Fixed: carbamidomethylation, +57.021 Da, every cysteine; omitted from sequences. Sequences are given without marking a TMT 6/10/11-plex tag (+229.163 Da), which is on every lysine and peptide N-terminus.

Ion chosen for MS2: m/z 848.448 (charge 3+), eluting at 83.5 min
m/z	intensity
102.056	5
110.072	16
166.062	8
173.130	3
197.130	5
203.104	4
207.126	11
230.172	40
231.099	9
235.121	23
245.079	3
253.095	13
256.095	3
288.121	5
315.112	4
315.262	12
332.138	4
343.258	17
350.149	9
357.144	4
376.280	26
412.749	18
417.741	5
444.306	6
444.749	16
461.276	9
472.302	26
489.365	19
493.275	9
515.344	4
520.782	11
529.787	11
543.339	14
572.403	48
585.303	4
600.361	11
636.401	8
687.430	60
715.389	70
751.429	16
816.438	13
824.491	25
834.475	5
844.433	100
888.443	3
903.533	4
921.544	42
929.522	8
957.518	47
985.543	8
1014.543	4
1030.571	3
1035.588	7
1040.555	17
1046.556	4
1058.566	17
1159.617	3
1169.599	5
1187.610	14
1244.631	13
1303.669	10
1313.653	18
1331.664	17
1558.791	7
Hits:
- IEAGDELTEGSINPHDM(ox)LK (99%)
Mods: oxidation on M17 | Molecular formula: C103[13C]8H181N25[15N]2O38S | Matched intensity: 92% | Protein's organism: Desulfitobacterium hafniense | Measured neutral mass: 2542.322 Da | Order not shown by the fragments: I12-N13
Fragment annotation: 102.056 Imm-E; 110.072 Imm-H; 203.104 TE-CO internal; 207.126 PH-CO internal; 230.172 whole tag; 231.099 TE internal; 235.121 PH internal; 245.079 DE internal; 253.095 HD internal; 288.121 TEG internal; 315.262 a1; 343.258 b1; 350.149 PHD internal; 376.280 y1; 412.749 y5-CH4SO^2; 444.306 a2; 444.749 y5^2; 461.276 y6-CH4SO^2; 472.302 b2; 489.365 y2; 493.275 y6^2; 515.344 a3; 543.339 b3; 572.403 y3-CH4SO; 600.361 b4; 636.401 y3; 687.430 y4-CH4SO; 715.389 b5; 751.429 y4; 816.438 a6; 824.491 y5-CH4SO; 844.433 b6; 888.443 b15-NH3^2; 921.544 y6-CH4SO; 929.522 a7; 957.518 b7; 985.543 y6; 1030.571 a8; 1035.588 y7-CH4SO; 1040.555 b8-H2O; 1058.566 b8; 1159.617 a9; 1169.599 b9-H2O; 1187.610 b9; 1244.631 b10; 1303.669 a11; 1313.653 b11-H2O; 1331.664 b11; 1558.791 b13

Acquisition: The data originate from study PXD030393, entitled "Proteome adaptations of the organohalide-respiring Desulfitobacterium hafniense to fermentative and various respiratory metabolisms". The sample derives from Desulfitobacterium hafniense DCB-2. Experimental condition: strain: DCB-2; material: cells; extract: OFF-Gel peptide fraction; fraction: 01. Enzyme: trypsin. The peptide ions were fragmented by HCD; the mass spectrometer was Orbitrap Fusion Lumos.